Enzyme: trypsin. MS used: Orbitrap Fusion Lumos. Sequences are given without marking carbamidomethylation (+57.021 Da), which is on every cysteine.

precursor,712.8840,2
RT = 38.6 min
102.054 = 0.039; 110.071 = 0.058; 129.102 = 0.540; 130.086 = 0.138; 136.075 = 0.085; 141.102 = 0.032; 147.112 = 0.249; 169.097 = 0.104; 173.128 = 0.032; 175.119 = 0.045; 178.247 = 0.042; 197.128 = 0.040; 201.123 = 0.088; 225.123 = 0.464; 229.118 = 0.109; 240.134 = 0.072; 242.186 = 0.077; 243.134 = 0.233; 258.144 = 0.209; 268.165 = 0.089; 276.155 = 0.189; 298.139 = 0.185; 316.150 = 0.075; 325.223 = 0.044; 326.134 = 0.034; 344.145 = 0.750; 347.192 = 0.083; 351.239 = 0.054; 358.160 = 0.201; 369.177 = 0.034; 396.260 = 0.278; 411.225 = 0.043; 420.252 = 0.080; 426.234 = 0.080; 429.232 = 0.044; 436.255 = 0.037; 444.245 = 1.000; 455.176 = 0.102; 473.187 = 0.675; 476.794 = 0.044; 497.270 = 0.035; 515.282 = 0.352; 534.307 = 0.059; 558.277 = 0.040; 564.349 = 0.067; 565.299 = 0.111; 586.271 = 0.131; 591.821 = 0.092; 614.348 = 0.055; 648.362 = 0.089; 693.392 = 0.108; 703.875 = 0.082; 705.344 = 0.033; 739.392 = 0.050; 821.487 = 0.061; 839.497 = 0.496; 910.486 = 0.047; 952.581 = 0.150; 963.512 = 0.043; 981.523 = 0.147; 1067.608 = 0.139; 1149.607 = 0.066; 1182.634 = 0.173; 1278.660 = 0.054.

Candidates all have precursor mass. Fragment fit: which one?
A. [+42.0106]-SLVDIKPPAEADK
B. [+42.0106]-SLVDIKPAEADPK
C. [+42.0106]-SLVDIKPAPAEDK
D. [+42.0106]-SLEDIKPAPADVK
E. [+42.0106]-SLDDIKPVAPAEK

It is E, [+42.0106]-SLDDIKPVAPAEK. Matches (b and y ions) = 6 for A, 6 for B, 6 for C, 7 for D and 23 for E.

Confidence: 0.90
Assigned peaks:
* 102.054 = a1
* 129.102 = y1-H2O
* 130.086 = y1-NH3
* 141.102 = AP-CO internal
* 147.112 = y1
* 169.097 = AP internal
* 197.128 = PV internal
* 201.123 = LD-CO internal
* 225.123 = b2-H2O
* 229.118 = LD internal
* 240.134 = APA internal
* 242.186 = IK internal
* 243.134 = b2
* 258.144 = y2-H2O
* 268.165 = PVA internal
* 276.155 = y2
* 298.139 = PAE internal
* 325.223 = KPV internal
* 344.145 = LDD internal
* 347.192 = y3
* 358.160 = b3
* 369.177 = APAE internal
* 396.260 = KPVA internal
* 420.252 = y8++
* 426.234 = y4-H2O
* 436.255 = PVAPA internal
* 444.245 = y4
* 455.176 = b4-H2O
* 473.187 = b4
* 476.794 = y9++
* 497.270 = y5-H2O
* 515.282 = y5
* 534.307 = y10++
* 558.277 = a5
* 565.299 = PVAPAE internal
* 586.271 = b5
* 591.821 = y11++
* 614.348 = y6
* 648.362 = y12++
* 693.392 = y7-H2O
* 703.875 = parent-H2O++
* 821.487 = y8-H2O
* 839.497 = y8
* 910.486 = b8
* 952.581 = y9
* 963.512 = b9-H2O
* 981.523 = b9
* 1067.608 = y10
* 1149.607 = b11
* 1182.634 = y11
* 1278.660 = b12